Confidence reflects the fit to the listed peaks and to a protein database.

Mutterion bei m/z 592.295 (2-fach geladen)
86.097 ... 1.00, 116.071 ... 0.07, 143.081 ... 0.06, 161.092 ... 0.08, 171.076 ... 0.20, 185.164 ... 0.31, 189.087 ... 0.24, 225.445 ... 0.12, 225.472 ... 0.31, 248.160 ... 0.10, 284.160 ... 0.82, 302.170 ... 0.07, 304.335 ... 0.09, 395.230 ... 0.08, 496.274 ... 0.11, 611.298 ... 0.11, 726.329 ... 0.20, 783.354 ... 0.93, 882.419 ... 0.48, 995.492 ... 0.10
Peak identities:
882.419	y9
995.492	y10 +L
189.087	b2 +TS
302.170	b3 +L
171.076	b2-18
284.160	b3-18
161.092	a2
143.081	int AA
86.097	immonium L/I
Assignment: TSLYLAASASAE (60%)

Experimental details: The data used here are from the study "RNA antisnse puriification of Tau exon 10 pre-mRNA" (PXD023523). Sampled organism(s): Homo sapiens. The sample: strain: SH-SY5Y; material: cells; genotype: stably expressing Tau minigene; treatment: Tau minigene pre-mRNA probe pull-down; extract: RNA antisense purification after UV crosslinking. Protein digestion was performed with trypsin. Instrument and fragmentation method: Q Exactive HF, HCD.